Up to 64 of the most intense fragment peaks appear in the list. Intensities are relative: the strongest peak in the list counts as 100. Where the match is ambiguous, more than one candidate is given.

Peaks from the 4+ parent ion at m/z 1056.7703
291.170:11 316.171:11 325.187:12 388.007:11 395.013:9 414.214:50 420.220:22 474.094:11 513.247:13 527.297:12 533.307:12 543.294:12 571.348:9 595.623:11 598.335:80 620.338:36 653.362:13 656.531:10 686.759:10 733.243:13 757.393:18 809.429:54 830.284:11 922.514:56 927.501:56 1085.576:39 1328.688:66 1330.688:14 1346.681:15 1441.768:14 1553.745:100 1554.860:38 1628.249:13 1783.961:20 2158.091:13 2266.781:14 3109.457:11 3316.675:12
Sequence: IHYIAPNIYC[Carbamidomethyl]C[Carbamidomethyl]GAGTAADTEYVTQLISSNIGLHSLSTGR
Probability: 90%
Mods: carbamidomethylation on C10 and carbamidomethylation on C11
Mass error: +2.5 ppm
Matched intensity: 64%
Backbone bonds with an ion: 15 of 38
Observed mass: 4223.052 Da
Order not shown by the fragments: I1-Y3, P6-N7, C10-V22, T23-Q24, S27-I30, G31-L32, S36-R39
Marked peaks: 420.220 y4 | 533.307 y5 | 620.338 y6 | 757.393 y7 | 927.501 y9 | 1328.688 y13 | 1441.768 y14 | 1554.860 y15 | 1783.961 y17 | 414.214 b3 | 527.297 b4 | 598.335 b5 | 809.429 b7 | 922.514 b8 | 1085.576 b9 | 543.294 b9^2 | 325.187 internal-PNI

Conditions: Proteolysis was carried out with trypsin. Recorded on Q Exactive.